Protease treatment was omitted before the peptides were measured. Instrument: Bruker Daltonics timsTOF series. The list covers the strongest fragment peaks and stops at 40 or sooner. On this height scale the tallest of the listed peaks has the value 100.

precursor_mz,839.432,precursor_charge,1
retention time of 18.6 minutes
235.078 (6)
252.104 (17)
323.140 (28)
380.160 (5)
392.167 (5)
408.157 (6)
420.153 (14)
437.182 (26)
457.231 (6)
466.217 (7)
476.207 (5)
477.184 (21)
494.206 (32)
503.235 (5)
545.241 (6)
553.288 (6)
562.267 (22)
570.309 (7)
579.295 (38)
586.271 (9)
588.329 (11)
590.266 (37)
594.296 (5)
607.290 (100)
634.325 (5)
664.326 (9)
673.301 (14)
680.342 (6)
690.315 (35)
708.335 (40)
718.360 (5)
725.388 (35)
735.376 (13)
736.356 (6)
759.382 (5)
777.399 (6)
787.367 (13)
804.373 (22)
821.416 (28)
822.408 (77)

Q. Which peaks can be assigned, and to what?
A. 588.329 = y6 | 725.388 = y7 +H | 252.104 = b2 +NH | 323.140 = b3 +A | 437.182 = b4 +N | 494.206 = b5 +G | 607.290 = b6 +L | 708.335 = b7 +T | 570.309 = y6-H2O | 420.153 = b4-NH3 | 477.184 = b5-NH3 | 590.266 = b6-NH3 | 690.315 = b7-H2O | 466.217 = a5 | 579.295 = a6 | 680.342 = a7 | 821.416 = p-H2O | 822.408 = p-NH3 | 380.160 = internal HANG

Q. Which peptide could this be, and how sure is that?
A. NHANGLTL
Certainty: 99%
Alternative assignments: none in contention